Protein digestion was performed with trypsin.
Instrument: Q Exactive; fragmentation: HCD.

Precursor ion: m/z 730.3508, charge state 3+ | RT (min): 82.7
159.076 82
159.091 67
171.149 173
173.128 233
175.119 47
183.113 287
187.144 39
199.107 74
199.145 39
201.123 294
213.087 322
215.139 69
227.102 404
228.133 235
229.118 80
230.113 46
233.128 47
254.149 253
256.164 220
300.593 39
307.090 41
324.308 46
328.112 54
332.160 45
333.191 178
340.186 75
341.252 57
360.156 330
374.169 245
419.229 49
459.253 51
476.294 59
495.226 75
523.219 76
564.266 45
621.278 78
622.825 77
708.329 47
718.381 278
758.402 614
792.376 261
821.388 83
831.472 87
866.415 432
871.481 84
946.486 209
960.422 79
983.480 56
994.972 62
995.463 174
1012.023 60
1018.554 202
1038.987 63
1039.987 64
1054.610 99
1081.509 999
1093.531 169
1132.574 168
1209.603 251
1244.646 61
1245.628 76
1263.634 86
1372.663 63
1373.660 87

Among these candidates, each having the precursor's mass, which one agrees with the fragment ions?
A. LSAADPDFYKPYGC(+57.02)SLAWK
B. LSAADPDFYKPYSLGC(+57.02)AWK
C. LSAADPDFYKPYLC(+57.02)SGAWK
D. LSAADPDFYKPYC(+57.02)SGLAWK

It's B: LSAADPDFYKPYSLGC(+57.02)AWK.

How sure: very high, 99%
Ions assigned:
y2: 333.191
y4: 564.266
y5: 621.278
y7: 821.388
y9: 1081.509
y10: 1209.603
y11: 1372.663
y14++: 866.415
y17++: 994.972
b2: 201.123
b2-H2O: 183.113
b3-H2O: 254.149
a2: 173.128
SAA internal: 230.113
DPD internal: 328.112
PDF internal: 360.156
PDFY internal: 523.219
imm(W): 159.091
y11 isotope: 1373.660